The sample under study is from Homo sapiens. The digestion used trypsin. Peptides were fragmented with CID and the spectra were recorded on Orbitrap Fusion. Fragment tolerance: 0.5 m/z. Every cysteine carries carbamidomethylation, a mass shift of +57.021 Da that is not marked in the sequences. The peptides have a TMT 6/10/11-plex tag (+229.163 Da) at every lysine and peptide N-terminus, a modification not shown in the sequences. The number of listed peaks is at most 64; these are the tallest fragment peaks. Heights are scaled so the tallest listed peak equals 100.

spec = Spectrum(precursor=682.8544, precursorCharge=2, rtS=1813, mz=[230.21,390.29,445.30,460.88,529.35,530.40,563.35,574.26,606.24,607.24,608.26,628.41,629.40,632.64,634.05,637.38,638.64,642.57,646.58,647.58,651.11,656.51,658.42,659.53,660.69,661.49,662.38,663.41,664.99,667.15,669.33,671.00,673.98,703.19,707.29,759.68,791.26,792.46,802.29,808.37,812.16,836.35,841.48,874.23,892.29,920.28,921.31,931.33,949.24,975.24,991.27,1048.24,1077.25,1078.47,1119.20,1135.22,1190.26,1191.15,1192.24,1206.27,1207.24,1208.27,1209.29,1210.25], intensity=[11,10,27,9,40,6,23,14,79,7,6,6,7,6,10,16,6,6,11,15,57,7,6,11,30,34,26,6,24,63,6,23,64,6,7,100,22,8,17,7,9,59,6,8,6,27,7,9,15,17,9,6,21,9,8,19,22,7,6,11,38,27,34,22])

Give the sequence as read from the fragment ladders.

Given a precursor m/z of 682.8544 and a charge of 2+, the neutral mass equals 1363.694 Da.

For the y series, read from the C-terminus and start from water plus a proton (19.018):
y ion 445.30: +426.28 = an unread stretch
y ion 574.26: +128.96 = E
y ion 703.19: +128.93 = E
y ion 802.29: +99.10 = V
y ion 931.33: +129.04 = E
Mass difference, last y ion to MH+: 433.37 = possibly F + G, or G + M(+15.99), after taking off the terminal +229.16

b ladder as read from the N-terminus, with a proton (1.007) as the base:
b ion 563.35: +562.34 = possibly F + W, or M(+15.99) + W, after taking off the terminal +229.16
b ion 791.26: +227.91 = possibly D + L/I, or E + V, or M + P, or N + N
b ion 920.28: +129.02 = E
b ion 991.27: +70.99 = A
b ion 1048.24: +56.97 = G
b ion 1190.26: +142.02 = a mass that would fit A + A
The last b ion falls 156.43 short of MH+ minus water, which corresponds to R

Partial sequence: (433.37 Da)EVEEAG(142.02 Da)R.

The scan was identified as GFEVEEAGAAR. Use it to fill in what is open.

Gap 433.37 -> [TMT6plex]-GF (433.253)
Gap 142.02 -> AA (142.074)
The whole peptide comes to 1363.693 Da, against 1363.694 measured.

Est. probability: 99%
Fragment annotation: {"y5": 445.30, "y6": 574.26, "y7": 703.19, "y8": 802.29, "y9": 931.33, "b3": 563.35, "b5": 791.26, "b6": 920.28, "b7": 991.27, "b8": 1048.24, "b10": 1190.26, "a6": 892.29, "precursor-H2O++": 673.98, "b6 isotope": 921.31, "b10 isotope": 1191.15}